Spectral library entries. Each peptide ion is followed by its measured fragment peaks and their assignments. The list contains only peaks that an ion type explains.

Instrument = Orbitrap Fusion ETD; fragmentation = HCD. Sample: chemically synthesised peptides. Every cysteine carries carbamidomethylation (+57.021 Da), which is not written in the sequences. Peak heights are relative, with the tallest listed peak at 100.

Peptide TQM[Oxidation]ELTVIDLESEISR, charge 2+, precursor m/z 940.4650
productMz:175.119, int:29, ann:y1
productMz:197.128, int:23, ann:int(LT-H2O)
productMz:215.139, int:20, ann:int(LT)
productMz:230.114, int:50, ann:b2
productMz:277.085, int:20, ann:int(M[Oxidation]E)
productMz:506.193, int:23, ann:b4
productMz:833.440, int:25, ann:y7
productMz:908.468, int:29, ann:prec-CH4SO 2+
productMz:948.460, int:81, ann:y8
productMz:1061.552, int:100, ann:y9
productMz:1261.667, int:81, ann:y11
productMz:1374.746, int:32, ann:y12
Estimated probability: 90%